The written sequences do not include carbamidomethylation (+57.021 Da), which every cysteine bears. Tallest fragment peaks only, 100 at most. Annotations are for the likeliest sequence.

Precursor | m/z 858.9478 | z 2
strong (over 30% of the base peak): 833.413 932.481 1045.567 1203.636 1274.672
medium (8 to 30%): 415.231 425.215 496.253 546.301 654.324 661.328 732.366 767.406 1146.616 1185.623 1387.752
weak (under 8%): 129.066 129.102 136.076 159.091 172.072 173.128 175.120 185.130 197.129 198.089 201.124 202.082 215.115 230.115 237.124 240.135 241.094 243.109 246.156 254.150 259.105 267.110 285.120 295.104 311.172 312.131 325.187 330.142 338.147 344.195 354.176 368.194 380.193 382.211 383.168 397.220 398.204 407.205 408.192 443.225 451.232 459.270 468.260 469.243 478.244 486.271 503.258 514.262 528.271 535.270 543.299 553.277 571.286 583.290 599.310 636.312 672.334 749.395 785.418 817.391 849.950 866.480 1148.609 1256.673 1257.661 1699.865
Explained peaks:
ion	m/z
y1	175.120
y2	246.156
y4	459.270
y5	546.301
y6	661.328
y7	732.366
y8	833.413
y9	932.481
y10	1045.567
y11	1146.616
y12	1203.636
y13	1274.672
y14	1387.752
b2	129.066
b4	243.109
b5	330.142
b6	443.225
b7	514.262
b8	571.286
b9	672.334
b10	785.418
y12-H2O	1185.623
y13-H2O	1256.673
b5-H2O	312.131
b6-H2O	425.215
b7-H2O	496.253
b8-H2O	553.277
b9-H2O	654.324
b10-H2O	767.406
b11-H2O	866.480
a4	215.115
a6	415.231
a7	486.271
p-H2O++	849.950
int. GGG	172.072
int. SL-CO	173.128
int. LA	185.130
int. SL	201.124
int. SN	202.082
int. AGT	230.115
int. GGGS	259.105
ID: AGGGSLAGTLVTADSNVAR 99%
Chemical formula: C70H121N23O27
Calculated mass: 1715.8802 Da
Precursor mass error: +0.5 ppm
Share of listed intensity explained: 84%
Backbone bonds with an ion: 15 of 18
Protein match: Phenylacetic acid degradation bifunctional protein PaaZ (paaZ, A0A7H8UH34)
Residues: 418-436
Organism: Enterobacter cloacae

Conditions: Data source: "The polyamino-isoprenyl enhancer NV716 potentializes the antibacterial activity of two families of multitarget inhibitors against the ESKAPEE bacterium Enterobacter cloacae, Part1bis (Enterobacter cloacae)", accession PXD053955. organism=Enterobacter cloacae. Experimental condition: strain: ATCC 23355; material: cell lysate; extract: streptavidin enrichment of click-labelled proteins. Protein digestion was performed with trypsin. Note that the instrument was Q Exactive Plus. The software merged each recognised isotope cluster into one peak at charge 1.